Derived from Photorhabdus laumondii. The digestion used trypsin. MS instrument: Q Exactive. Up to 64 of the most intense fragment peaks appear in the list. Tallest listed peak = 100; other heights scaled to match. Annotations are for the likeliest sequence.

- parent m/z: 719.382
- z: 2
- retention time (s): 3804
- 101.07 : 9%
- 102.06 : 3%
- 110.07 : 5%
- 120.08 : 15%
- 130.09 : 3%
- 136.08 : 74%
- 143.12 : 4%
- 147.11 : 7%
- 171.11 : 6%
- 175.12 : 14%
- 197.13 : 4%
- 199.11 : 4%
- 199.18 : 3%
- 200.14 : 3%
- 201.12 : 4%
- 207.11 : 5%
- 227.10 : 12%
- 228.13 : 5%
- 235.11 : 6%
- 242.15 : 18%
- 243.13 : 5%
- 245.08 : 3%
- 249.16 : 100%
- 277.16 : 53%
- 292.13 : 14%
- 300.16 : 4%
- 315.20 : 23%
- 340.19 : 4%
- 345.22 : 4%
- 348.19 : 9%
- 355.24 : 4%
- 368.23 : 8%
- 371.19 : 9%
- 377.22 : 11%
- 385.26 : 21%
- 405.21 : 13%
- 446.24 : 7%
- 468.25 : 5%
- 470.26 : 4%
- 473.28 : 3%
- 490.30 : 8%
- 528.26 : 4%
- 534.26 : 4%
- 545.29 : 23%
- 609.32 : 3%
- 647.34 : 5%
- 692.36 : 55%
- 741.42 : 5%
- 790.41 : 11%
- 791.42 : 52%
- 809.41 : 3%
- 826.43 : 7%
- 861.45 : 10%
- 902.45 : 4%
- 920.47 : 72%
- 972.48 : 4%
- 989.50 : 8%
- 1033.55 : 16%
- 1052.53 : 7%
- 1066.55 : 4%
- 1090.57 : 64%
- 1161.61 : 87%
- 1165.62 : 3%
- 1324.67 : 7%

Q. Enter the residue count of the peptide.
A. Residues: 12.

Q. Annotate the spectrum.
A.
m/z 102.06: immonium E
m/z 120.08: immonium F
m/z 136.08: immonium Y
m/z 143.12: int. GL-CO
m/z 171.11: int. GL
m/z 175.12: y1
m/z 207.11: int. YA-CO
m/z 235.11: int. YA
m/z 242.15: int. AGL
m/z 243.13: int. LE
m/z 249.16: a2
m/z 277.16: b2
m/z 292.13: int. YAG
m/z 300.16: int. GLE
m/z 348.19: b3
m/z 368.23: y3-NH3
m/z 371.19: int. AGLE
m/z 377.22: a4
m/z 385.26: y3
m/z 405.21: b4
m/z 528.26: y4-NH3
m/z 545.29: y4
m/z 647.34: b6
m/z 692.36: y5
m/z 791.42: y6
m/z 902.45: y7-H2O
m/z 920.47: y7
m/z 1033.55: y8
m/z 1090.57: y9
m/z 1161.61: y10
m/z 1324.67: y11

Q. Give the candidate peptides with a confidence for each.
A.
- LYAGLEVFC[Carbamidomethyl]PLR, secure, 99%